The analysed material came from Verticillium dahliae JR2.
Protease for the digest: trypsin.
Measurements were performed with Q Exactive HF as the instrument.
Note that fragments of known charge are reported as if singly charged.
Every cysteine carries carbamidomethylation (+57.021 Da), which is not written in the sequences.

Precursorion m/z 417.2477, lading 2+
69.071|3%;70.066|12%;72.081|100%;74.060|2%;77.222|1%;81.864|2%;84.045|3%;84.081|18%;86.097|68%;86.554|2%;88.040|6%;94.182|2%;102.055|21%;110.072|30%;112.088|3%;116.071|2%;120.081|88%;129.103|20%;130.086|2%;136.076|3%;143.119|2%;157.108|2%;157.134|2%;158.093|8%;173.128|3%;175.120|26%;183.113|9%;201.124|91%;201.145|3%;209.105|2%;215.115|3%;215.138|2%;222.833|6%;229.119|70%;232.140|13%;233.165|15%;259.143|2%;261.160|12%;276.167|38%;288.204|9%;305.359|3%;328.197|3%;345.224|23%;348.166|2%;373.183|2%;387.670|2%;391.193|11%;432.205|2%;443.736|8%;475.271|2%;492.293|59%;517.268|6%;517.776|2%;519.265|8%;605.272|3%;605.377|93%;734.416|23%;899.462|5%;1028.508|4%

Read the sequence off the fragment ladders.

A precursor at m/z 417.2477 with charge 2+ means a neutral mass of 832.481 Da.

From a start of water plus a proton (19.018), the y ions read from the C-terminal end:
y1 175.120: +156.102 = R
y2 232.140: +57.020 = G
y3 345.224: +113.084 = L/I
y4 492.293: +147.069 = F
y5 605.377: +113.084 = L/I
y6 734.416: +129.039 = E
From the end of the y ladder to the whole peptide (MH+): 99.07 = V

VEIFLGR matches; calculated mass 832.481 Da. The ladders do not distinguish L from I.

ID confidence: 99%
Peak assignments:
m/z 72.08: Imm-V
m/z 84.05: Imm-E-18
m/z 86.10: Imm-L/I
m/z 102.06: Imm-E
m/z 112.09: Imm-R-17
m/z 120.08: Imm-F
m/z 157.11: y1-18
m/z 158.09: y1-17
m/z 175.12: y1
m/z 201.12: a2
m/z 215.12: y2-17
m/z 229.12: b2
m/z 232.14: y2
m/z 233.17: int(IF-28)
m/z 261.16: int(IF)
m/z 328.20: y3-17
m/z 345.22: y3
m/z 475.27: y4-17
m/z 492.29: y4
m/z 605.38: y5
m/z 734.42: y6